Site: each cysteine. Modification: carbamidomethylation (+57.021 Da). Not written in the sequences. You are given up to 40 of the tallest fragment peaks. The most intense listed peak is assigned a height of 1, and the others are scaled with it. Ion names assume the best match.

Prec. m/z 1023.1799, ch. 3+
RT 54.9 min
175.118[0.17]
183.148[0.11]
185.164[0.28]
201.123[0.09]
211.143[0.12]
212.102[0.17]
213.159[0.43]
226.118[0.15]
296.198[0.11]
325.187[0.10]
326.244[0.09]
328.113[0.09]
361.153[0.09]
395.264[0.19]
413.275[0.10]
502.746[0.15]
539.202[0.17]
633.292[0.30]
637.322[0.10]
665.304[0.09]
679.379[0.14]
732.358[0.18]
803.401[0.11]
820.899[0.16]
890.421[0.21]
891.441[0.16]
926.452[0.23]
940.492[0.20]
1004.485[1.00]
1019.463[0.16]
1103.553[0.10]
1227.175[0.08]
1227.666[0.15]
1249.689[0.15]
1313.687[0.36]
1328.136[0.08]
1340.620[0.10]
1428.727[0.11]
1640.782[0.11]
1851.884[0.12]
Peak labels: no ion series assigned
Top candidate: no peptide assigned

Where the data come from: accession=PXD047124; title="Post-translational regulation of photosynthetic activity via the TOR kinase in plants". Organism: Nicotiana benthamiana. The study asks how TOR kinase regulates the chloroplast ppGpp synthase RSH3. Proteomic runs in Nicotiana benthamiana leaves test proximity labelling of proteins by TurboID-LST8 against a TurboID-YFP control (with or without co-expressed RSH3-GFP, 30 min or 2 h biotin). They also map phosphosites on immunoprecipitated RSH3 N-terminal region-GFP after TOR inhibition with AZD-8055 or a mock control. Conditions of this sample: material: leaf; treatment: biotin labelling; time: 2 h; extract: streptavidin enrichment of biotinylated proteins. Cleaved with trypsin. Instrument: Q Exactive (fragmentation by HCD).